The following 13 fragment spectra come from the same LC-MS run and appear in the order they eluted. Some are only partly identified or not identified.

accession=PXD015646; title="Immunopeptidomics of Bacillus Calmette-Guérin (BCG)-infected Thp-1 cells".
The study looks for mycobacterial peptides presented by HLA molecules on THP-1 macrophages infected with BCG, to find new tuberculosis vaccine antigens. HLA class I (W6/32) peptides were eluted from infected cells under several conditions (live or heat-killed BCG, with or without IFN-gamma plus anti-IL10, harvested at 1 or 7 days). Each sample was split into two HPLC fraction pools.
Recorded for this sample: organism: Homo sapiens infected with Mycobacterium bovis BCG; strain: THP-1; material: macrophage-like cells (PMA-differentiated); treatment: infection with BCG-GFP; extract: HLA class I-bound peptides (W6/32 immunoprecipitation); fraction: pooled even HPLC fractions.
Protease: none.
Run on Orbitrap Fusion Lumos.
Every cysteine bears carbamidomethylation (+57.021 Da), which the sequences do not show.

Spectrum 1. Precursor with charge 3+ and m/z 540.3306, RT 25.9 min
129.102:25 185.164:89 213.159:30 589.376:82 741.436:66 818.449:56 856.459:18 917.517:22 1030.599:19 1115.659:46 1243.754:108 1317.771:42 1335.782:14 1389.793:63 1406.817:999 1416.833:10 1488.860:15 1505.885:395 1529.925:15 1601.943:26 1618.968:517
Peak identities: 185.164 = a2 | 213.159 = b2 | 589.376 = y5 | 1030.599 = b9 | 1115.659 = y10 | 1243.754 = y11 | 1389.793 = y12-NH3 | 1406.817 = y12 | 1488.860 = y13-NH3 | 1505.885 = y13 | 1529.925 = b13 | 1618.968 = precursor
Likeliest peptide: IVYKIRAADKRSKA
Certainty: 90%
Elemental formula: C72H127N23O19
Share of listed intensity explained: 90%
Neutral mass: 1617.970 Da

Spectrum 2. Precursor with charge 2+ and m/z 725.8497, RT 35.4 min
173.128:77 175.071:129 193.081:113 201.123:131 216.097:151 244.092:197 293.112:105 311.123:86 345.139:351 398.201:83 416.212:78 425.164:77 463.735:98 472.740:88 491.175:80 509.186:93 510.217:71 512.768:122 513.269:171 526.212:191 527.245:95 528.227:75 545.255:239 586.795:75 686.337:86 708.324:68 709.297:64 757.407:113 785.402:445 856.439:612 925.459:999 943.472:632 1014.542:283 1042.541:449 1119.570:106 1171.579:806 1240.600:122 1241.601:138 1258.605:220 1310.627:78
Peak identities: 175.071 = y2-H2O | 193.081 = y2 | 512.768 = b10-H2O++ | 686.337 = b6 | 757.407 = a7 | 785.402 = b7 | 856.439 = b8 | 925.459 = b9-H2O | 943.472 = b9 | 1014.542 = a10 | 1042.541 = b10 | 1171.579 = b11 | 1240.600 = b12-H2O | 1241.601 = b12-H2O isotope | 1258.605 = b12
Likeliest peptide: RHTFSGVASVESSS
Certainty: 99%
Elemental formula: C60H95N19O23
Share of listed intensity explained: 64%
Neutral mass: 1449.685 Da

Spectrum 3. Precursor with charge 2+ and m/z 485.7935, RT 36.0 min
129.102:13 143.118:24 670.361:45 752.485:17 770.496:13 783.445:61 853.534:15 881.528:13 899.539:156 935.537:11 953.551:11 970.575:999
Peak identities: 143.118 = a2 | 670.361 = y6-NH3 | 752.485 = b7 | 783.445 = y7-NH3 | 853.534 = a8 | 881.528 = b8 | 970.575 = precursor
Likeliest peptide: GLLGRVREA
Certainty: 90%
Elemental formula: C41H75N15O12
Share of listed intensity explained: 85%
Neutral mass: 969.572 Da

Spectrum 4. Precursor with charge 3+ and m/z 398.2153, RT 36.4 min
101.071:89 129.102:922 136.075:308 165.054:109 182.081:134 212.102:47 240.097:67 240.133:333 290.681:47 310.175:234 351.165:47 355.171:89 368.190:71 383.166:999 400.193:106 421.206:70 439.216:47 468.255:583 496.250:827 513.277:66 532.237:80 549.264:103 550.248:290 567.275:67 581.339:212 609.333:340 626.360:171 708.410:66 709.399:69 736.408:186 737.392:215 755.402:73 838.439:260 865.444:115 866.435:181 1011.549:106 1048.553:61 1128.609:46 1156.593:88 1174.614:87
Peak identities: 101.071 = a1 | 136.075 = Imm-Y | 182.081 = y1 | 310.175 = y2 | 383.166 = b3-NH3 | 400.193 = b3 | 421.206 = y3-H2O | 439.216 = y3 | 496.250 = b4-NH3 | 513.277 = b4 | 549.264 = y4-H2O | 550.248 = y4-NH3 | 567.275 = y4 | 609.333 = b5-NH3 | 626.360 = b5 | 736.408 = b6-H2O | 737.392 = b6-NH3 | 865.444 = b7-H2O | 866.435 = b7-NH3 | 1011.549 = b8
Likeliest peptide: QDRLLQEKY
Certainty: 99%
Elemental formula: C52H85N15O17
Share of listed intensity explained: 58%
Neutral mass: 1191.624 Da

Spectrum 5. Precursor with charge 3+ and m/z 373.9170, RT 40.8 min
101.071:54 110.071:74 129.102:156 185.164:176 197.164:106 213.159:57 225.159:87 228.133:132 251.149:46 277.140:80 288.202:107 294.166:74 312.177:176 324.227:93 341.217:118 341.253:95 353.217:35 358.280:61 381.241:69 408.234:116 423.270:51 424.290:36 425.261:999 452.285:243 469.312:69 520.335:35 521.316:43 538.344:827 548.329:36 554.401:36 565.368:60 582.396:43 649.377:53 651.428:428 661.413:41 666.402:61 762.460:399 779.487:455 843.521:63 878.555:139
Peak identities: 101.071 = Imm-Q | 110.071 = Imm-H | 185.164 = internal LV-CO | 213.159 = internal LV | 225.159 = b2-NH3 | 228.133 = internal VQ | 251.149 = internal LH | 288.202 = y2 | 294.166 = internal HR | 324.227 = b3-NH3 | 341.217 = internal LVQ | 341.253 = b3 | 408.234 = y3-NH3 | 425.261 = y3 | 452.285 = b4-NH3 | 469.312 = b4 | 520.335 = y4-H2O | 521.316 = y4-NH3 | 538.344 = y4 | 554.401 = a5 | 565.368 = b5-NH3 | 582.396 = b5 | 651.428 = y5 | 762.460 = y6-NH3 | 779.487 = y6 | 878.555 = y7
Likeliest peptide: KLVQILHRL
Certainty: 99%
Elemental formula: C52H94N16O11
Share of listed intensity explained: 83%
Neutral mass: 1118.729 Da

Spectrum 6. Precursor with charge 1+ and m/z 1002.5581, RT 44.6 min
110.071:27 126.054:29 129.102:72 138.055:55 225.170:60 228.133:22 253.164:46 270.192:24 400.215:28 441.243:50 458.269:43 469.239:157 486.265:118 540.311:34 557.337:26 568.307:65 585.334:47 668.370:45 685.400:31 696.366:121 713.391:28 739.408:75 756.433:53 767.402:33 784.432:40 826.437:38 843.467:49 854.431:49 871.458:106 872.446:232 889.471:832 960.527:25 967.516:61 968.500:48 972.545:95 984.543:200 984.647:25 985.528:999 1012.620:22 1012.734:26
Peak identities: none made
Likeliest peptide: no reliable match
Neutral mass: 1001.551 Da

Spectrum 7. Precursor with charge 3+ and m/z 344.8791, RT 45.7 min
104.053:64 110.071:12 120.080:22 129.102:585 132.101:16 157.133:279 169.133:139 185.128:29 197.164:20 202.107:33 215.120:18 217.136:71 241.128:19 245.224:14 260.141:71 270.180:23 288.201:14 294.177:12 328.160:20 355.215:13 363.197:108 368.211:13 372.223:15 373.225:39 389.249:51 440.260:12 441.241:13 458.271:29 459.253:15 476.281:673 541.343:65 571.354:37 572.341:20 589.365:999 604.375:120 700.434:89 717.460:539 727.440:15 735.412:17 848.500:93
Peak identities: 104.053 = Imm-M | 132.101 = y1 | 157.133 = a2 | 185.128 = b2 | 260.141 = internal MK | 288.201 = y2 | 372.223 = y3-NH3 | 373.225 = internal LMK | 389.249 = y3 | 458.271 = y4-H2O | 459.253 = y4-NH3 | 476.281 = y4 | 571.354 = y5-H2O | 572.341 = y5-NH3 | 589.365 = y5 | 700.434 = y6-NH3 | 717.460 = y6 | 848.500 = y7
Likeliest peptide: ALMKLSTRL
Certainty: 99%
Elemental formula: C45H85N13O12S
Share of listed intensity explained: 69%
Neutral mass: 1031.615 Da

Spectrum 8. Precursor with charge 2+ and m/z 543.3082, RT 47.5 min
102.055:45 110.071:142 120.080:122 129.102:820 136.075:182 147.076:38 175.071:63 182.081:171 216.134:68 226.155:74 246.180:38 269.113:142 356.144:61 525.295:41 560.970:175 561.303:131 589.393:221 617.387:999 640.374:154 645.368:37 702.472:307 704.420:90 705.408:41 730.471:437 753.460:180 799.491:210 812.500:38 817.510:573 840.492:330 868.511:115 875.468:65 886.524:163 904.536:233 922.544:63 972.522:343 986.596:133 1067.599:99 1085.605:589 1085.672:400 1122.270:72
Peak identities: 110.071 = Imm-H | 136.075 = Imm-Y | 147.076 = internal SS-CO | 175.071 = internal SS | 182.081 = y1 | 269.113 = y2 | 356.144 = y3 | 589.393 = a5 | 617.387 = b5 | 702.472 = a6 | 704.420 = internal PRLHIS | 730.471 = b6 | 799.491 = b7-H2O | 817.510 = b7 | 875.468 = y7 | 886.524 = b8-H2O | 904.536 = b8 | 972.522 = y8 | 1085.605 = precursor
Likeliest peptide: LPRLHISSY
Certainty: 99%
Elemental formula: C50H80N14O13
Share of listed intensity explained: 61%
Neutral mass: 1084.602 Da

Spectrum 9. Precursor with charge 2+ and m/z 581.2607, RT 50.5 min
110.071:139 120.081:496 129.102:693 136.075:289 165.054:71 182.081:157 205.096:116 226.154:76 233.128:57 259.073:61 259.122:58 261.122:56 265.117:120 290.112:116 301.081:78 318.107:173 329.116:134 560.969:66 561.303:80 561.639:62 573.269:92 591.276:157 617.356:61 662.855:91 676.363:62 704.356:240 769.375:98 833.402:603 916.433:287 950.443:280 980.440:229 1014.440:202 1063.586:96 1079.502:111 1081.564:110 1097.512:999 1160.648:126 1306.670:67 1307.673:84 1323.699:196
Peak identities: 120.081 = Imm-F | 136.075 = Imm-Y | 182.081 = y1 | 205.096 = b2 | 265.117 = y2-CH4SO | 329.116 = y2 | 573.269 = b5-H2O | 591.276 = b5 | 676.363 = a6 | 704.356 = b6 | 833.402 = b7 | 916.433 = b8-CH4SO | 950.443 = y8-CH4SO | 980.440 = b8 | 1014.440 = y8
Likeliest peptide: FGEKEIEM(+15.99)Y
Certainty: 99%
Elemental formula: C52H76N10O18S
Share of listed intensity explained: 48%
Neutral mass: 1160.507 Da

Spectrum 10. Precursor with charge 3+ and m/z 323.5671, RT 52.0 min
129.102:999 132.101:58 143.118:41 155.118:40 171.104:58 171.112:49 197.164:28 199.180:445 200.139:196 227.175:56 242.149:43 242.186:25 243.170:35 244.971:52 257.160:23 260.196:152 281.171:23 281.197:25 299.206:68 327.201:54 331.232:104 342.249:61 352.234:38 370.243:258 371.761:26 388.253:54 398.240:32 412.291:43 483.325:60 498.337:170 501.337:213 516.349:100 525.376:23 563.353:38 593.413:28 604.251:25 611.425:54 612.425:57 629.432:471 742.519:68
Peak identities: 132.101 = y1 | 199.180 = a2 | 227.175 = b2 | 242.149 = internal GLA | 242.186 = y2-H2O | 243.170 = y2-NH3 | 260.196 = y2 | 299.206 = internal IKG | 331.232 = y3 | 370.243 = internal KGLA | 371.761 = y7++ | 412.291 = internal LIKG | 501.337 = y5 | 525.376 = b5 | 629.432 = y6 | 742.519 = y7
Likeliest peptide: ILIKGLAKL
Certainty: 99%
Elemental formula: C47H89N11O10
Share of listed intensity explained: 48%
Neutral mass: 967.679 Da

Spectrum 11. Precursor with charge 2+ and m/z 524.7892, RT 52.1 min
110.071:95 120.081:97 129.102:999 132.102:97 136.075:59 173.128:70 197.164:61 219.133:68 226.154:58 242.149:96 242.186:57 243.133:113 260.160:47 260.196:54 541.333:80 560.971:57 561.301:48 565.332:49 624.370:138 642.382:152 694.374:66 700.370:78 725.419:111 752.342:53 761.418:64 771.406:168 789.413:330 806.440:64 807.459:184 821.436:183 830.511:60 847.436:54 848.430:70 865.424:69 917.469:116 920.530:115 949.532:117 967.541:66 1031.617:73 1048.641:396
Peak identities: 132.102 = y1 | 242.149 = y2-H2O | 242.186 = b2 | 243.133 = y2-NH3 | 260.160 = y2 | 541.333 = b5 | 624.370 = b6-H2O | 642.382 = b6 | 725.419 = b7-CH4SO | 761.418 = a7 | 771.406 = b7-H2O | 789.413 = b7 | 917.469 = b8
Likeliest peptide: KLGELTM(+15.99)QL
Certainty: 99%
Elemental formula: C45H81N11O15S
Share of listed intensity explained: 32%
Neutral mass: 1047.564 Da
Looks chimeric with: KLLEKAFSI, charge 2, m/z 524.82; its peaks: 219.133 = y2 | 565.332 = y5 | 694.374 = y6 | 807.459 = y7 | 830.511 = b7

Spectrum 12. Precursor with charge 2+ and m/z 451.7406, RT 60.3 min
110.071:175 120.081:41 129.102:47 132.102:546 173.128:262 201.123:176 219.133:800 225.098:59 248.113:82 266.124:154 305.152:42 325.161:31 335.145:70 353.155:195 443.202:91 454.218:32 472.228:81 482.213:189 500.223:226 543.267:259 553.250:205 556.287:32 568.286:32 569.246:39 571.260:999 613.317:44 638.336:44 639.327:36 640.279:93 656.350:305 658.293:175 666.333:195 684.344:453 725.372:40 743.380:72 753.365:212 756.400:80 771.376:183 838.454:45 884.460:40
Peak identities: 110.071 = Imm-H | 120.081 = Imm-F | 132.102 = y1 | 201.123 = y2-H2O | 219.133 = y2 | 225.098 = internal HS | 248.113 = b3-H2O | 266.124 = b3 | 325.161 = a4 | 335.145 = b4-H2O | 353.155 = b4 | 443.202 = internal AHSF | 472.228 = a5 | 482.213 = b5-H2O | 500.223 = b5 | 543.267 = a6 | 553.250 = b6-H2O | 571.260 = b6 | 656.350 = a7 | 666.333 = b7-H2O | 684.344 = b7 | 743.380 = a8 | 753.365 = b8-H2O | 756.400 = y7-H2O | 771.376 = b8
Likeliest peptide: GAHSFALSL
Certainty: 99%
Elemental formula: C41H63N11O12
Share of listed intensity explained: 85%
Neutral mass: 901.467 Da

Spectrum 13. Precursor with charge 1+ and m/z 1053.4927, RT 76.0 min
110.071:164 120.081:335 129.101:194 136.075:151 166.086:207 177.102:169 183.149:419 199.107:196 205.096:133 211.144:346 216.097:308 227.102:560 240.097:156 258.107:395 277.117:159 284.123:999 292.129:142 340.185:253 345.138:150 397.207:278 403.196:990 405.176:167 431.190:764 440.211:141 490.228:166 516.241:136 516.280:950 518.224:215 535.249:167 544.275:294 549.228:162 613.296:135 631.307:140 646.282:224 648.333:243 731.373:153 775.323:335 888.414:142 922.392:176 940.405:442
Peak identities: 120.081 = Imm-F | 166.086 = y1 | 183.149 = a2 | 211.144 = b2 | 277.117 = y2-H2O | 284.123 = internal PEG | 292.129 = internal GFS | 340.185 = b3 | 345.138 = internal SQE | 397.207 = b4 | 405.176 = y3-H2O | 431.190 = internal PEGF | 516.280 = a5 | 518.224 = internal PEGFS | 544.275 = b5 | 613.296 = b6-H2O | 631.307 = b6 | 646.282 = internal PEGFSQ | 888.414 = b8 | 922.392 = y8-H2O | 940.405 = y8
Likeliest peptide: LPEGFSQEF
Certainty: 99%
Elemental formula: C49H68N10O16
Share of listed intensity explained: 59%
Neutral mass: 1052.485 Da